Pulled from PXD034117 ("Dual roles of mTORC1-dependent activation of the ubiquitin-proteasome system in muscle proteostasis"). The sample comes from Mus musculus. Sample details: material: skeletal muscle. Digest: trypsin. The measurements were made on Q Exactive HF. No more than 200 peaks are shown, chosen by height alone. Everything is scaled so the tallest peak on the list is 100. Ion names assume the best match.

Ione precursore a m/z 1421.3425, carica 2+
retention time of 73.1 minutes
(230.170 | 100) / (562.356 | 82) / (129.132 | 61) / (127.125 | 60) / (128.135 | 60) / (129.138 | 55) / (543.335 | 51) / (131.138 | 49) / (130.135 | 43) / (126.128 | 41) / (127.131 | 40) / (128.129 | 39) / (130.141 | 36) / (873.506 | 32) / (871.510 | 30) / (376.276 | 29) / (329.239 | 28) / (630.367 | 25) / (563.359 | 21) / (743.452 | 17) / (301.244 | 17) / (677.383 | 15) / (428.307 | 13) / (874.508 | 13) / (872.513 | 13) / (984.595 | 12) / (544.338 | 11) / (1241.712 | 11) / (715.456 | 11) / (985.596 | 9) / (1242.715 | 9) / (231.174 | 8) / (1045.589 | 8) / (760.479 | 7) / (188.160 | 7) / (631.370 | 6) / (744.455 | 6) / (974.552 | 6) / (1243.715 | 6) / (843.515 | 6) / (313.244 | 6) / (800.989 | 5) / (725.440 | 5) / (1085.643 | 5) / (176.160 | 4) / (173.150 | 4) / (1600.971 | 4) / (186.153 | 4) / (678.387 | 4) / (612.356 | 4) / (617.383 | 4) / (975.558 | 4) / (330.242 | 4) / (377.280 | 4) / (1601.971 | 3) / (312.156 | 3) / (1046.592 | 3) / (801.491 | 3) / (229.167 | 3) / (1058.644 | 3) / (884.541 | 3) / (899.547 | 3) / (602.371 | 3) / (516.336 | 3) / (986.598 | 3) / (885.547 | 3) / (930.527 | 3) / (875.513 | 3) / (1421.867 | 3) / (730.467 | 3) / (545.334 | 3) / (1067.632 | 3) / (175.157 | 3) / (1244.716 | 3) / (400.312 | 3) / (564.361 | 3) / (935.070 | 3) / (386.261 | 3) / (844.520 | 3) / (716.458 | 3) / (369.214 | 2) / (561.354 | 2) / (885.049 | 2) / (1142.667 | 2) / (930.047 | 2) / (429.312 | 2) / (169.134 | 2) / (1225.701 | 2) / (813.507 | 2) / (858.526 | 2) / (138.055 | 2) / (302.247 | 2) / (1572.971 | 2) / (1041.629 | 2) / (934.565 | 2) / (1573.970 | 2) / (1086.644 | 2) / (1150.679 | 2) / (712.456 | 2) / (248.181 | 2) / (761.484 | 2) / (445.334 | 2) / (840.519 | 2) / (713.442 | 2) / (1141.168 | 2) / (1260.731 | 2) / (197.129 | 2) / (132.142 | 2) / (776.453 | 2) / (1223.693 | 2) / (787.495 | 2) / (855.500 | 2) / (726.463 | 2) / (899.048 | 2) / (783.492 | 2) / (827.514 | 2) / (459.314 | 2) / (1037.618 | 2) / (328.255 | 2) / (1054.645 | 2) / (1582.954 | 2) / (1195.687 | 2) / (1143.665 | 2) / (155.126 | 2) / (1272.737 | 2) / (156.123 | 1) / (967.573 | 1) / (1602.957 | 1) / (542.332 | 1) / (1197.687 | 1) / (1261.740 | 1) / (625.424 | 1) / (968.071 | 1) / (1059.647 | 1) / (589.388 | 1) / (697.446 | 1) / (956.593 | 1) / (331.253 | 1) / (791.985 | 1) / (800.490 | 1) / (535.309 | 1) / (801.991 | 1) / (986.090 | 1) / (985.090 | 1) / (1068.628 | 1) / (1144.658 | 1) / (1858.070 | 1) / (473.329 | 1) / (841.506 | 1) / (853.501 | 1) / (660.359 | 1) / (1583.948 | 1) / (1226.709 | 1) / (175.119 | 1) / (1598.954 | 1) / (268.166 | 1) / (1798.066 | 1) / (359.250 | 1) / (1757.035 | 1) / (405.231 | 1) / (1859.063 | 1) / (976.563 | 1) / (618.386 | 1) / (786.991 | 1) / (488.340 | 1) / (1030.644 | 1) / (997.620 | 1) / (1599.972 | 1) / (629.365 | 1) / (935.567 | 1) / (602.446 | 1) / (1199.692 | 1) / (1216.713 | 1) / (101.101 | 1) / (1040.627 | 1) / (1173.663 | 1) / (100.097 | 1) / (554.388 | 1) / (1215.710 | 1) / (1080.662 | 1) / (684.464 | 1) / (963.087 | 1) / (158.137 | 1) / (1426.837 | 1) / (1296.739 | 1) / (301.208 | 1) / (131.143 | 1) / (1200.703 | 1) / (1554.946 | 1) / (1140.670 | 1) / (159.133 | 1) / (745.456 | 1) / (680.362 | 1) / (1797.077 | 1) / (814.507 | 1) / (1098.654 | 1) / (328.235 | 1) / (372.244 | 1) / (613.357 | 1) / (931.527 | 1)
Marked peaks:
m/z 376.276: y_1
m/z 562.356: y_2
m/z 677.383: y_3
m/z 776.453: y_4
m/z 873.506: y_5
m/z 974.552: y_6
m/z 1045.589: y_7
m/z 1241.712: y_9
m/z 1757.035: y_12
m/z 329.239: b_1
m/z 428.307: b_2
m/z 543.335: b_3
m/z 630.367: b_4
m/z 743.452: b_5
m/z 871.510: b_6
m/z 984.595: b_7
m/z 1085.643: b_8
m/z 1142.667: b_9
m/z 1600.971: b_11
m/z 800.989: b_11^2
m/z 1797.077: b_13
m/z 899.048: b_13^2
m/z 934.565: b_14^2
m/z 1140.670: b_18^2
m/z 359.250: y_1-17
m/z 545.334: y_2-17
m/z 660.359: y_3-17
m/z 855.500: y_5-18
m/z 1223.693: y_9-18
m/z 841.506: y_11-18^2
m/z 1141.168: y_17-18^2
m/z 612.356: b_4-18
m/z 725.440: b_5-18
m/z 853.501: b_6-18
m/z 967.573: b_7-17
m/z 1067.632: b_8-18
m/z 1225.701: b_10-18
m/z 1582.954: b_11-18
m/z 791.985: b_11-18^2
m/z 301.244: a_1
m/z 400.312: a_2
m/z 602.371: a_4
m/z 715.456: a_5
m/z 843.515: a_6
m/z 956.593: a_7
m/z 1572.971: a_11
m/z 169.134: internal-PV-28
m/z 197.129: internal-PV
m/z 268.166: internal-PVA
m/z 312.156: internal-PVD
m/z 369.214: internal-PVAT
m/z 459.314: internal-TK(tmt)
m/z 516.336: internal-GTK(tmt)
m/z 554.388: internal-K(tmt)PV
m/z 617.383: internal-TGTK(tmt)
m/z 625.424: internal-K(tmt)PVA
m/z 230.170: intact tag
m/z 126.128: reporter ion
m/z 127.125: reporter ion
m/z 127.131: reporter ion
m/z 128.129: reporter ion
m/z 128.135: reporter ion
m/z 129.132: reporter ion
m/z 129.138: reporter ion
m/z 130.135: reporter ion
m/z 130.141: reporter ion
m/z 131.138: reporter ion
m/z 131.143: reporter ion
m/z 132.142: reporter ion 13C
m/z 231.174: intact tag 13C
m/z 302.247: a_1 13C
m/z 330.242: b_1 13C
m/z 377.280: y_1 13C
m/z 429.312: b_2 13C
m/z 544.338: b_3 13C
m/z 563.359: y_2 13C
m/z 564.361: y_2 13C2
m/z 613.357: b_4-18 13C
m/z 618.386: internal-TGTK(tmt) 13C
m/z 631.370: b_4 13C
m/z 678.387: y_3 13C
m/z 716.458: a_5 13C
m/z 744.455: b_5 13C
m/z 745.456: b_5 13C2
m/z 801.491: b_11^2 13C
m/z 801.991: b_11^2 13C2
m/z 844.520: a_6 13C
m/z 872.513: b_6 13C
m/z 874.508: y_5 13C
m/z 875.513: y_5 13C2
m/z 899.547: b_13^2 13C
m/z 935.070: b_14^2 13C
m/z 935.567: b_14^2 13C2
m/z 975.558: y_6 13C
m/z 976.563: y_6 13C2
m/z 985.596: b_7 13C
m/z 986.598: b_7 13C2
m/z 1046.592: y_7 13C
m/z 1068.628: b_8-18 13C
m/z 1086.644: b_8 13C
m/z 1143.665: b_9 13C
m/z 1144.658: b_9 13C2
m/z 1226.709: b_10-18 13C
m/z 1242.715: y_9 13C
m/z 1243.715: y_9 13C2
m/z 1244.716: y_9 13C3
m/z 1573.970: a_11 13C
m/z 1583.948: b_11-18 13C
m/z 1601.971: b_11 13C
m/z 1798.066: b_13 13C
Best hit: (tmt)-VVDSLQLTGTK(tmt)PVATPVDWK(tmt), probability 0.99
Mods: a TMT 6/10/11-plex tag on the N-terminus, a TMT 6/10/11-plex tag on K11 and a TMT 6/10/11-plex tag on K20 | Formula: C122[13C]12H220N27[15N]3O36 | Intensity explained: 88% | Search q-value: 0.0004 | Protein: Peroxiredoxin-6 (Prdx6, O08709) | Taxon: Mus musculus | Measured neutral mass: 2840.670 Da | Stretches of unproven order: T10-K11, P12-V13